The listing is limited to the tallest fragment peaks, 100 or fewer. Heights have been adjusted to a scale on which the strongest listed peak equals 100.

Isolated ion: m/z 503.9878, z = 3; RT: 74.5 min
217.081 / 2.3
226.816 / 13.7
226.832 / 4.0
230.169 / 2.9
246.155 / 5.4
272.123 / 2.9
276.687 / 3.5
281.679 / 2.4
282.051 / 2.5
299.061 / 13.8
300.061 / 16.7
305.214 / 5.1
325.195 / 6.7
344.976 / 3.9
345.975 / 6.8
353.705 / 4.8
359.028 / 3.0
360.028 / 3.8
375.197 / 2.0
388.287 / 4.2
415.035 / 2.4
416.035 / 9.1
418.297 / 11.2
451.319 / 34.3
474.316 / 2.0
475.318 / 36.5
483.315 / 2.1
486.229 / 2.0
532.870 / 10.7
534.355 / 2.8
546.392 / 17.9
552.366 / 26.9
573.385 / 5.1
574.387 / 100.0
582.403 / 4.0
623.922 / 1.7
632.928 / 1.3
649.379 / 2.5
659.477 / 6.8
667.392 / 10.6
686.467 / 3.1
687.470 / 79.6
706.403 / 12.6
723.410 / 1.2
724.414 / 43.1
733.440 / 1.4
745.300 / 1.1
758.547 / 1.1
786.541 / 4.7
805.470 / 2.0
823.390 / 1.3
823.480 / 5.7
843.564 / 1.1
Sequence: (tmtpro)-LGVLVGDTK(tmtpro)
Confidence in the match: 0.99
Molecular formula: C56[13C]14H122N12[15N]4O19; Precursor error: -0.5 ppm; Bonds covered: 8 of 8; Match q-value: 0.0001; Protein match: Putative dehydrogenase (Bd3161, Q6MIJ5); Protein positions: 162-170; Taxon: Bdellovibrio bacteriovorus; Observed mass: 1508.942 Da
What each peak is:
451.319 → y1
552.366 → y2
276.687 → y2²⁺
667.392 → y3
724.414 → y4
823.480 → y5
418.297 → b1
475.318 → b2
574.387 → b3
687.470 → b4
786.541 → b5
843.564 → b6
534.355 → y2-H2O
649.379 → y3-H2O
325.195 → y3-H2O²⁺
706.403 → y4-H2O
353.705 → y4-H2O²⁺
805.470 → y5-H2O
546.392 → a3
659.477 → a4
758.547 → a5
217.081 → DT internal
272.123 → VGD internal
305.214 → whole tag

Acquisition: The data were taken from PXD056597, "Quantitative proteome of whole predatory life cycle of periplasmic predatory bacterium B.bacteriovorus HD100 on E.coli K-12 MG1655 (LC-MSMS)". The sample originates from Bdellovibrio bacteriovorus HD100. Sample details: strain: HD100 and K-12 MG1655; material: cell pellet; genotype: wild type; medium: Ca/HEPES buffer. The digestion used trypsin. MS/MS acquired on Orbitrap Fusion Lumos.